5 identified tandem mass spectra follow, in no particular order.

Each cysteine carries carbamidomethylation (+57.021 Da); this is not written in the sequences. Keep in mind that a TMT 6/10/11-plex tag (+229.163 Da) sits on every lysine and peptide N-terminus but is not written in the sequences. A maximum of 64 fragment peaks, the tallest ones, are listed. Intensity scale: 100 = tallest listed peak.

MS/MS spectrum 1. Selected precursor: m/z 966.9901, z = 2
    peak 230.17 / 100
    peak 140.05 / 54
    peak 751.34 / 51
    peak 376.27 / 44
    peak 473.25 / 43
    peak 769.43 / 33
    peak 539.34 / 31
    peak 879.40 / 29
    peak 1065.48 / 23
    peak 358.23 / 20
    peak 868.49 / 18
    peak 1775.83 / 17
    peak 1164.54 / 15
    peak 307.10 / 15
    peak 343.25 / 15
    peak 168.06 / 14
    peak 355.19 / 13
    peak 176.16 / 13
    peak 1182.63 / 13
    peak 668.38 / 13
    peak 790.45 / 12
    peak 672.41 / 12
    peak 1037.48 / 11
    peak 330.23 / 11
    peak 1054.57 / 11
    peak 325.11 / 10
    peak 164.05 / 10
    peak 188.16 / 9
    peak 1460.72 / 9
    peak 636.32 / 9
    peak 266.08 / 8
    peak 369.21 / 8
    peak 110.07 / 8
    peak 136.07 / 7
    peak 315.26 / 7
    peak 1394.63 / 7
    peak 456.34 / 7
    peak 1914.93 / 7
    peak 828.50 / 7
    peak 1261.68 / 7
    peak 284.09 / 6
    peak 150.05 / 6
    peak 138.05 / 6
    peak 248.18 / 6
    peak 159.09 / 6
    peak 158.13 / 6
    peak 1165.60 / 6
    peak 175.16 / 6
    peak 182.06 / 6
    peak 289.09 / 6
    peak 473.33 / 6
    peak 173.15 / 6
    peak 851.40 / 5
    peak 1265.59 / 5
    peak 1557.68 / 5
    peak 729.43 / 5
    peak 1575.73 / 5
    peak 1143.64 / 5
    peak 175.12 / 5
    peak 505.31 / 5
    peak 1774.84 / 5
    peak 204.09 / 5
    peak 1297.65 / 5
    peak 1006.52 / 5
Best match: QDYDQWVTEYK (firm)
Elemental formula: C83[13C]8H131N17[15N]2O27 | Error: -0.7 ppm | Bond coverage: 10 of 10 | Observed mass: 1931.966 Da
Marked peaks:
    peak 230.17 / 100 "tag ion"
    peak 140.05 / 54 "n/a"
    peak 751.34 / 51 "b4"
    peak 376.27 / 44 "y1"
    peak 473.25 / 43 "b2"
    peak 769.43 / 33 "y4"
    peak 539.34 / 31 "y2"
    peak 879.40 / 29 "b5"
    peak 1065.48 / 23 "b6"
    peak 358.23 / 20 "b1"
    peak 868.49 / 18 "y5"
    peak 1775.83 / 17 "n/a"
    peak 1164.54 / 15 "b7"
    peak 307.10 / 15 "n/a"
    peak 343.25 / 15 "n/a"
    peak 168.06 / 14 "n/a"
    peak 355.19 / 13 "n/a"
    peak 176.16 / 13 "n/a"
    peak 1182.63 / 13 "y7"
    peak 668.38 / 13 "y3"
    peak 790.45 / 12 "n/a"
    peak 672.41 / 12 "n/a"
    peak 1037.48 / 11 "a6"
    peak 330.23 / 11 "a1"
    peak 1054.57 / 11 "y6"
    peak 325.11 / 10 "n/a"
    peak 164.05 / 10 "n/a"
    peak 188.16 / 9 "n/a"
    peak 1460.72 / 9 "y9"
    peak 636.32 / 9 "b3"
    peak 266.08 / 8 "n/a"
    peak 369.21 / 8 "n/a"
    peak 110.07 / 8 "n/a"
    peak 136.07 / 7 "Y immonium"
    peak 315.26 / 7 "n/a"
    peak 1394.63 / 7 "b9"
    peak 456.34 / 7 "n/a"
    peak 1914.93 / 7 "n/a"
    peak 828.50 / 7 "n/a"
    peak 1261.68 / 7 "n/a"
    peak 284.09 / 6 "n/a"
    peak 150.05 / 6 "n/a"
    peak 138.05 / 6 "n/a"
    peak 248.18 / 6 "n/a"
    peak 159.09 / 6 "W immonium"
    peak 158.13 / 6 "n/a"
    peak 1165.60 / 6 "y7-NH3"
    peak 175.16 / 6 "n/a"
    peak 182.06 / 6 "n/a"
    peak 289.09 / 6 "n/a"
    peak 473.33 / 6 "n/a"
    peak 173.15 / 6 "n/a"
    peak 851.40 / 5 "a5"
    peak 1265.59 / 5 "b8"
    peak 1557.68 / 5 "n/a"
    peak 729.43 / 5 "n/a"
    peak 1575.73 / 5 "y10"
    peak 1143.64 / 5 "n/a"
    peak 175.12 / 5 "n/a"
    peak 505.31 / 5 "n/a"
    peak 1774.84 / 5 "n/a"
    peak 204.09 / 5 "n/a"
    peak 1297.65 / 5 "y8"
    peak 1006.52 / 5 "n/a"

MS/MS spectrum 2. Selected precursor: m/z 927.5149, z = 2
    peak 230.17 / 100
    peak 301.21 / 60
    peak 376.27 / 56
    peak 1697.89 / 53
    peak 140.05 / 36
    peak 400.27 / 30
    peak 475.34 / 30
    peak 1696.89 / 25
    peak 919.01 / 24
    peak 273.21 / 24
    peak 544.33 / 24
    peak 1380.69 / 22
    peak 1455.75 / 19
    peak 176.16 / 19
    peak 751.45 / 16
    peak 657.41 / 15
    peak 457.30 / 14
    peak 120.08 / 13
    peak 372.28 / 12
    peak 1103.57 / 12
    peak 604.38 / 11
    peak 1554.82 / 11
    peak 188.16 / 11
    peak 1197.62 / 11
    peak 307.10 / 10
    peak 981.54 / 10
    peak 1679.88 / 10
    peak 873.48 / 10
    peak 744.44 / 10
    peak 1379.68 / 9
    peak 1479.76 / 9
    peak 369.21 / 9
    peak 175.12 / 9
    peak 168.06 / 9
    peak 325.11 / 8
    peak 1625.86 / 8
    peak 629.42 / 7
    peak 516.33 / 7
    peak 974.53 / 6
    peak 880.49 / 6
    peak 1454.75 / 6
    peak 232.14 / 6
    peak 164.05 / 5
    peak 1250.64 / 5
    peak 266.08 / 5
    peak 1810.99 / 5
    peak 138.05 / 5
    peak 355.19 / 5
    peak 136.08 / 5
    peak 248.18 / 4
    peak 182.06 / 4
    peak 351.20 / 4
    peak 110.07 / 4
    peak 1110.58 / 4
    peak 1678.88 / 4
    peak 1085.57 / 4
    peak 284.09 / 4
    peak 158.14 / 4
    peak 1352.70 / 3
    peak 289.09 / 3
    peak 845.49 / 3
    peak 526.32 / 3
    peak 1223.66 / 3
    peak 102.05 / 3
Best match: AVGSLSETEFEVK (firm)
Elemental formula: C77[13C]8H138N16[15N]2O27 | Error: -1.9 ppm | Bond coverage: 12 of 12 | Protein's organism: Nematostella vectensis | Observed mass: 1853.015 Da
Marked peaks:
    peak 230.17 / 100 "tag ion"
    peak 301.21 / 60 "b1"
    peak 376.27 / 56 "y1"
    peak 1697.89 / 53 "n/a"
    peak 140.05 / 36 "n/a"
    peak 400.27 / 30 "b2"
    peak 475.34 / 30 "y2"
    peak 1696.89 / 25 "n/a"
    peak 919.01 / 24 "n/a"
    peak 273.21 / 24 "a1"
    peak 544.33 / 24 "b4"
    peak 1380.69 / 22 "n/a"
    peak 1455.75 / 19 "n/a"
    peak 176.16 / 19 "n/a"
    peak 751.45 / 16 "y4"
    peak 657.41 / 15 "b5"
    peak 457.30 / 14 "b3"
    peak 120.08 / 13 "F immonium"
    peak 372.28 / 12 "a2"
    peak 1103.57 / 12 "b9"
    peak 604.38 / 11 "y3"
    peak 1554.82 / 11 "n/a"
    peak 188.16 / 11 "n/a"
    peak 1197.62 / 11 "y8"
    peak 307.10 / 10 "n/a"
    peak 981.54 / 10 "y6"
    peak 1679.88 / 10 "n/a"
    peak 873.48 / 10 "b7"
    peak 744.44 / 10 "b6"
    peak 1379.68 / 9 "b11"
    peak 1479.76 / 9 "n/a"
    peak 369.21 / 9 "n/a"
    peak 175.12 / 9 "n/a"
    peak 168.06 / 9 "n/a"
    peak 325.11 / 8 "n/a"
    peak 1625.86 / 8 "n/a"
    peak 629.42 / 7 "a5"
    peak 516.33 / 7 "a4"
    peak 974.53 / 6 "b8"
    peak 880.49 / 6 "y5"
    peak 1454.75 / 6 "y11"
    peak 232.14 / 6 "n/a"
    peak 164.05 / 5 "n/a"
    peak 1250.64 / 5 "b10"
    peak 266.08 / 5 "n/a"
    peak 1810.99 / 5 "n/a"
    peak 138.05 / 5 "n/a"
    peak 355.19 / 5 "n/a"
    peak 136.08 / 5 "n/a"
    peak 248.18 / 4 "n/a"
    peak 182.06 / 4 "n/a"
    peak 351.20 / 4 "n/a"
    peak 110.07 / 4 "n/a"
    peak 1110.58 / 4 "y7"
    peak 1678.88 / 4 "n/a"
    peak 1085.57 / 4 "b9-H2O"
    peak 284.09 / 4 "n/a"
    peak 158.14 / 4 "n/a"
    peak 1352.70 / 3 "n/a"
    peak 289.09 / 3 "n/a"
    peak 845.49 / 3 "a7"
    peak 526.32 / 3 "b4-H2O"
    peak 1223.66 / 3 "n/a"
    peak 102.05 / 3 "E immonium"

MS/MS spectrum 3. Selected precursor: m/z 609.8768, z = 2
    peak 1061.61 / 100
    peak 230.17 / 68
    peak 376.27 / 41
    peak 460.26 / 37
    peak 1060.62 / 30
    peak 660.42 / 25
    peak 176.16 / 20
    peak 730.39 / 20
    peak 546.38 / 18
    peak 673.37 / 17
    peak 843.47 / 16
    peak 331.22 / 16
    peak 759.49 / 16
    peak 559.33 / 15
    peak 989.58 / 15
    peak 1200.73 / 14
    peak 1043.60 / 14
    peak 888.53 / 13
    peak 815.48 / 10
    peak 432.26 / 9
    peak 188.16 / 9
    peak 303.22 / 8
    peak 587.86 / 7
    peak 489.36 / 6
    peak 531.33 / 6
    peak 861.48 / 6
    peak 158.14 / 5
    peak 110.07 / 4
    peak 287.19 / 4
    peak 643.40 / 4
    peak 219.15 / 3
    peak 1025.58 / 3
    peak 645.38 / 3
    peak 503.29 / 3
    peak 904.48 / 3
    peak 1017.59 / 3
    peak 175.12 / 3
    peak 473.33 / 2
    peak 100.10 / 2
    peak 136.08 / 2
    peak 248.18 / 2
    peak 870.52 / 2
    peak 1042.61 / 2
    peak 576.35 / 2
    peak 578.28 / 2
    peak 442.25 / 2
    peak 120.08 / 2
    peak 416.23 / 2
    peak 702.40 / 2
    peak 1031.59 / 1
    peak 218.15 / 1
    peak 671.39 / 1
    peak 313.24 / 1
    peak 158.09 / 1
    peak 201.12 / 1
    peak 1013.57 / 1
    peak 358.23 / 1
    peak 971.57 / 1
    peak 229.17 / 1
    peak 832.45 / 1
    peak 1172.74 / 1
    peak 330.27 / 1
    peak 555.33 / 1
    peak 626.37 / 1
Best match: TEVNGIK (firm)
Elemental formula: C48[13C]8H97N11[15N]2O16 | Error: +0.4 ppm | Bond coverage: 6 of 6 | Protein's organism: Nematostella vectensis | Observed mass: 1217.739 Da
Marked peaks:
    peak 1061.61 / 100 "n/a"
    peak 230.17 / 68 "tag ion"
    peak 376.27 / 41 "y1"
    peak 460.26 / 37 "b2"
    peak 1060.62 / 30 "n/a"
    peak 660.42 / 25 "y4"
    peak 176.16 / 20 "n/a"
    peak 730.39 / 20 "b5"
    peak 546.38 / 18 "y3"
    peak 673.37 / 17 "b4"
    peak 843.47 / 16 "b6"
    peak 331.22 / 16 "b1"
    peak 759.49 / 16 "y5"
    peak 559.33 / 15 "b3"
    peak 989.58 / 15 "n/a"
    peak 1200.73 / 14 "n/a"
    peak 1043.60 / 14 "n/a"
    peak 888.53 / 13 "y6"
    peak 815.48 / 10 "a6"
    peak 432.26 / 9 "a2"
    peak 188.16 / 9 "n/a"
    peak 303.22 / 8 "a1"
    peak 587.86 / 7 "n/a"
    peak 489.36 / 6 "y2"
    peak 531.33 / 6 "a3"
    peak 861.48 / 6 "n/a"
    peak 158.14 / 5 "n/a"
    peak 110.07 / 4 "n/a"
    peak 287.19 / 4 "n/a"
    peak 643.40 / 4 "y4-NH3"
    peak 219.15 / 3 "n/a"
    peak 1025.58 / 3 "n/a"
    peak 645.38 / 3 "a4"
    peak 503.29 / 3 "n/a"
    peak 904.48 / 3 "n/a"
    peak 1017.59 / 3 "n/a"
    peak 175.12 / 3 "n/a"
    peak 473.33 / 2 "n/a"
    peak 100.10 / 2 "n/a"
    peak 136.08 / 2 "n/a"
    peak 248.18 / 2 "n/a"
    peak 870.52 / 2 "y6-H2O"
    peak 1042.61 / 2 "n/a"
    peak 576.35 / 2 "n/a"
    peak 578.28 / 2 "n/a"
    peak 442.25 / 2 "b2-H2O"
    peak 120.08 / 2 "n/a"
    peak 416.23 / 2 "n/a"
    peak 702.40 / 2 "a5"
    peak 1031.59 / 1 "n/a"
    peak 218.15 / 1 "n/a"
    peak 671.39 / 1 "n/a"
    peak 313.24 / 1 "n/a"
    peak 158.09 / 1 "n/a"
    peak 201.12 / 1 "n/a"
    peak 1013.57 / 1 "n/a"
    peak 358.23 / 1 "n/a"
    peak 971.57 / 1 "n/a"
    peak 229.17 / 1 "n/a"
    peak 832.45 / 1 "n/a"
    peak 1172.74 / 1 "n/a"
    peak 330.27 / 1 "n/a"
    peak 555.33 / 1 "n/a"
    peak 626.37 / 1 "n/a"

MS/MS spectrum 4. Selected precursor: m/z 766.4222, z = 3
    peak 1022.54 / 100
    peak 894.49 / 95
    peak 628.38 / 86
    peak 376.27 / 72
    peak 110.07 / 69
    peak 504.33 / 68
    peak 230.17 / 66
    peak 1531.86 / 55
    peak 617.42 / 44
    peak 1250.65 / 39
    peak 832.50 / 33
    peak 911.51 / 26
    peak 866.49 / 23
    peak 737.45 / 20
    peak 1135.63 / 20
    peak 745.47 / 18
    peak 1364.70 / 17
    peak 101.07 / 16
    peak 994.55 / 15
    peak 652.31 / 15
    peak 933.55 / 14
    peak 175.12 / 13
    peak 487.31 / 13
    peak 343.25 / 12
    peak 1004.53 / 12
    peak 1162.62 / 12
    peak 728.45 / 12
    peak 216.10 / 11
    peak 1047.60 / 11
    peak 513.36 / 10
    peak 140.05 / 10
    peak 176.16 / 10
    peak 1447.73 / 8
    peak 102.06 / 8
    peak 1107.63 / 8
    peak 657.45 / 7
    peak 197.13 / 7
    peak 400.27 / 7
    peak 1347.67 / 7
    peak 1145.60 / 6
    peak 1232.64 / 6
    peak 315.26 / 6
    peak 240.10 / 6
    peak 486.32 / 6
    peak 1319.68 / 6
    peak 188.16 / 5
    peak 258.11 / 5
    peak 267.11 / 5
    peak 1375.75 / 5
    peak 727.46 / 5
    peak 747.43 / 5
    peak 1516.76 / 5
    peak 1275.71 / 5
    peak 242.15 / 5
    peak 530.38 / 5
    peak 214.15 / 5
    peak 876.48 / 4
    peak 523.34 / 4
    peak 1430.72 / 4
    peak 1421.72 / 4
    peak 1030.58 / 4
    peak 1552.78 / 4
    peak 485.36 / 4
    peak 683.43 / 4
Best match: LGLDHEQLDNTSQLQK (firm)
Elemental formula: C93[13C]8H167N25[15N]2O33 | Error: +0.8 ppm | Bond coverage: 14 of 15 | Protein's organism: Nematostella vectensis | Observed mass: 2296.245 Da
Marked peaks:
    peak 1022.54 / 100 "b7"
    peak 894.49 / 95 "b6"
    peak 628.38 / 86 "b4"
    peak 376.27 / 72 "y1"
    peak 110.07 / 69 "H immonium"
    peak 504.33 / 68 "y2"
    peak 230.17 / 66 "tag ion"
    peak 1531.86 / 55 "n/a"
    peak 617.42 / 44 "y3"
    peak 1250.65 / 39 "b9"
    peak 832.50 / 33 "y5"
    peak 911.51 / 26 "n/a"
    peak 866.49 / 23 "a6"
    peak 737.45 / 20 "n/a"
    peak 1135.63 / 20 "b8"
    peak 745.47 / 18 "y4"
    peak 1364.70 / 17 "b10"
    peak 101.07 / 16 "Q immonium"
    peak 994.55 / 15 "a7"
    peak 652.31 / 15 "n/a"
    peak 933.55 / 14 "y6"
    peak 175.12 / 13 "n/a"
    peak 487.31 / 13 "y2-NH3"
    peak 343.25 / 12 "b1"
    peak 1004.53 / 12 "b7-H2O"
    peak 1162.62 / 12 "y8"
    peak 728.45 / 12 "y4-NH3"
    peak 216.10 / 11 "int(NT)"
    peak 1047.60 / 11 "y7"
    peak 513.36 / 10 "b3"
    peak 140.05 / 10 "n/a"
    peak 176.16 / 10 "n/a"
    peak 1447.73 / 8 "b11-H2O"
    peak 102.06 / 8 "E immonium"
    peak 1107.63 / 8 "a8"
    peak 657.45 / 7 "n/a"
    peak 197.13 / 7 "n/a"
    peak 400.27 / 7 "b2"
    peak 1347.67 / 7 "b10-NH3"
    peak 1145.60 / 6 "y8-NH3"
    peak 1232.64 / 6 "b9-H2O"
    peak 315.26 / 6 "a1"
    peak 240.10 / 6 "int(EQ-H2O)"
    peak 486.32 / 6 "y2-H2O"
    peak 1319.68 / 6 "n/a"
    peak 188.16 / 5 "n/a"
    peak 258.11 / 5 "int(EQ)"
    peak 267.11 / 5 "int(HE)"
    peak 1375.75 / 5 "n/a"
    peak 727.46 / 5 "y4-H2O"
    peak 747.43 / 5 "b5-H2O"
    peak 1516.76 / 5 "n/a"
    peak 1275.71 / 5 "y9"
    peak 242.15 / 5 "int(QL)"
    peak 530.38 / 5 "n/a"
    peak 214.15 / 5 "int(QL-CO)"
    peak 876.48 / 4 "b6-H2O"
    peak 523.34 / 4 "n/a"
    peak 1430.72 / 4 "n/a"
    peak 1421.72 / 4 "n/a"
    peak 1030.58 / 4 "y7-NH3"
    peak 1552.78 / 4 "b12"
    peak 485.36 / 4 "a3"
    peak 683.43 / 4 "n/a"

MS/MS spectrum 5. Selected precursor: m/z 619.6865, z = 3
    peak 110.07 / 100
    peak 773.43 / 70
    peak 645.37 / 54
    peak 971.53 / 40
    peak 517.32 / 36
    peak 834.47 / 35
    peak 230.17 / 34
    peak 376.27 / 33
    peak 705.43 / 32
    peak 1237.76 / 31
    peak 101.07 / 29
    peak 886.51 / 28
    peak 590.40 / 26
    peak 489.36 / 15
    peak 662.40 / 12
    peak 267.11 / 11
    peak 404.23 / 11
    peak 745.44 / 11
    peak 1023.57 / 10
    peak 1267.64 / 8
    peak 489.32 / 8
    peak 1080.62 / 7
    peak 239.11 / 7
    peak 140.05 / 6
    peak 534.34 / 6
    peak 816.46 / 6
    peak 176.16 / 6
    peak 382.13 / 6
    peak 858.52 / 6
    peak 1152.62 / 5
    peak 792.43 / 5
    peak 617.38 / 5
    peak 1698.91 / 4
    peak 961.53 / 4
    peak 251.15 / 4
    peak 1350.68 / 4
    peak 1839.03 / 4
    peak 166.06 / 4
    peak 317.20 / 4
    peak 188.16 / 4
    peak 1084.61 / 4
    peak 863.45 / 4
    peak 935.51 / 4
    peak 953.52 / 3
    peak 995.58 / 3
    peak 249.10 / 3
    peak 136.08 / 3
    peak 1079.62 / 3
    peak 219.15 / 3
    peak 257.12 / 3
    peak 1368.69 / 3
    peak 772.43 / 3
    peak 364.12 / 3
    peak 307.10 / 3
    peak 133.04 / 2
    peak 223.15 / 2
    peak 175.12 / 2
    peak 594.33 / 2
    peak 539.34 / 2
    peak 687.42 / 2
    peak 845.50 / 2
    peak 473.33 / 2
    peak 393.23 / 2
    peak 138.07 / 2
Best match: SSLQQIHEDTLK (firm)
Elemental formula: C75[13C]8H139N19[15N]2O26 | Error: -1.7 ppm | Bond coverage: 11 of 11 | Protein's organism: Nematostella vectensis | Observed mass: 1856.038 Da
Marked peaks:
    peak 110.07 / 100 "H immonium"
    peak 773.43 / 70 "b5"
    peak 645.37 / 54 "b4"
    peak 971.53 / 40 "y6"
    peak 517.32 / 36 "b3"
    peak 834.47 / 35 "y5"
    peak 230.17 / 34 "tag ion"
    peak 376.27 / 33 "y1"
    peak 705.43 / 32 "y4"
    peak 1237.76 / 31 "n/a"
    peak 101.07 / 29 "Q immonium"
    peak 886.51 / 28 "b6"
    peak 590.40 / 26 "y3"
    peak 489.36 / 15 "y2"
    peak 662.40 / 12 "n/a"
    peak 267.11 / 11 "int(HE)"
    peak 404.23 / 11 "b2"
    peak 745.44 / 11 "a5"
    peak 1023.57 / 10 "b7"
    peak 1267.64 / 8 "b9"
    peak 489.32 / 8 "a3"
    peak 1080.62 / 7 "n/a"
    peak 239.11 / 7 "int(HE-CO)"
    peak 140.05 / 6 "n/a"
    peak 534.34 / 6 "n/a"
    peak 816.46 / 6 "y5-H2O"
    peak 176.16 / 6 "n/a"
    peak 382.13 / 6 "int(HED)"
    peak 858.52 / 6 "a6"
    peak 1152.62 / 5 "b8"
    peak 792.43 / 5 "n/a"
    peak 617.38 / 5 "a4"
    peak 1698.91 / 4 "n/a"
    peak 961.53 / 4 "n/a"
    peak 251.15 / 4 "int(IH)"
    peak 1350.68 / 4 "b10-H2O"
    peak 1839.03 / 4 "n/a"
    peak 166.06 / 4 "n/a"
    peak 317.20 / 4 "b1"
    peak 188.16 / 4 "n/a"
    peak 1084.61 / 4 "y7"
    peak 863.45 / 4 "n/a"
    peak 935.51 / 4 "n/a"
    peak 953.52 / 3 "y6-H2O"
    peak 995.58 / 3 "a7"
    peak 249.10 / 3 "int(HE-H2O)"
    peak 136.08 / 3 "n/a"
    peak 1079.62 / 3 "n/a"
    peak 219.15 / 3 "n/a"
    peak 257.12 / 3 "int(QQ)"
    peak 1368.69 / 3 "b10"
    peak 772.43 / 3 "n/a"
    peak 364.12 / 3 "int(HED-H2O)"
    peak 307.10 / 3 "n/a"
    peak 133.04 / 2 "n/a"
    peak 223.15 / 2 "int(IH-CO)"
    peak 175.12 / 2 "n/a"
    peak 594.33 / 2 "n/a"
    peak 539.34 / 2 "n/a"
    peak 687.42 / 2 "y4-H2O"
    peak 845.50 / 2 "n/a"
    peak 473.33 / 2 "n/a"
    peak 393.23 / 2 "n/a"
    peak 138.07 / 2 "n/a"

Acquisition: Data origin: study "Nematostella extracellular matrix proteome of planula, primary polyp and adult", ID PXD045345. The specimen is from Nematostella vectensis. Enzyme used for proteolysis: trypsin. Instrument used: Q Exactive.